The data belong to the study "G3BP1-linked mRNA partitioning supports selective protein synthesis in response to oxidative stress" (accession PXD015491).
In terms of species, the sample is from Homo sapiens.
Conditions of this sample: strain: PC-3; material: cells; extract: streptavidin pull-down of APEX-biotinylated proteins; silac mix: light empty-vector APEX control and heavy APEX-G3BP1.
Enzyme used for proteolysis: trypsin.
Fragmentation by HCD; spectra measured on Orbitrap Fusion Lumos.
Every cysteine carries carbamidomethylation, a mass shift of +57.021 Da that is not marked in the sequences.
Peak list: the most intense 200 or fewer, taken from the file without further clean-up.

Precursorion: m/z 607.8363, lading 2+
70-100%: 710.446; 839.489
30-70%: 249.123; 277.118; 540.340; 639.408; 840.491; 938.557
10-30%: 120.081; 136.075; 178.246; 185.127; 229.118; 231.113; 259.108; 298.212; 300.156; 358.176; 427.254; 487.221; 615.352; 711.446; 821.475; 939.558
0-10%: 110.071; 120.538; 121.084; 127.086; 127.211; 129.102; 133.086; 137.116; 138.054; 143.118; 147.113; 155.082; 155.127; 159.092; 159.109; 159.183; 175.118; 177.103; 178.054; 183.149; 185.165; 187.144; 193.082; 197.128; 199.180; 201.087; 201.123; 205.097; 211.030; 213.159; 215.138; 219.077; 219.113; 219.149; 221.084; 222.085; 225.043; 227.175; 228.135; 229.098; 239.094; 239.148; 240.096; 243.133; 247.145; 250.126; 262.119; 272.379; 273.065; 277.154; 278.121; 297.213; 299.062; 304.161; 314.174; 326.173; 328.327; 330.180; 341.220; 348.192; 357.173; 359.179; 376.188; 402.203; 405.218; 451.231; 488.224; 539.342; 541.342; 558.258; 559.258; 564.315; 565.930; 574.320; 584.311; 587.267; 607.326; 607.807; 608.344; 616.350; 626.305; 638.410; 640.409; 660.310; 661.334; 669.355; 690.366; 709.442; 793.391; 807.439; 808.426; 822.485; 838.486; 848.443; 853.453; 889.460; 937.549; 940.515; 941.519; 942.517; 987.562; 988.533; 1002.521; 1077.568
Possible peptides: {"EFVEAVLELR(+10.01)": "99%"}
Modifications: a heavy SILAC label on R10 | Theoretical neutral mass: 1213.6582 Da | Precursor mass error: -0.1 ppm | Share of listed intensity explained: 68% | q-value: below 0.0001 | Taxon: Homo sapiens | Neutral mass: 1213.658 Da | Order taken from the database: E1-F2
Peaks accounted for: immonium F 120.081; immonium F isotope 121.084; y1 185.127; internal-VL-CO 185.165; internal-EA 201.087; internal-VE-CO 201.123; internal-VL 213.159; internal-LE-CO 215.138; internal-FV-CO 219.149; internal-VE 229.118; internal-LE 243.133; internal-FV 247.145; a2 249.123; a2 isotope 250.126; b2-H2O 259.108; b2 277.118; b2 isotope 278.121; y2 298.212; internal-VEA 300.156; a3 348.192; b3-H2O 358.176; b3-H2O isotope 359.179; b3 376.188; y3 427.254; b4-H2O 487.221; b4-H2O isotope 488.224; y4 540.340; y4 isotope 541.342; b5-H2O 558.258; b5-H2O isotope 559.258; y5 639.408; y5 isotope 640.409; y6 710.446; y6 isotope 711.446; y7-H2O 821.475; y7-H2O isotope 822.485; y7 839.489; y7 isotope 840.491; y8 938.557; y8 isotope 939.558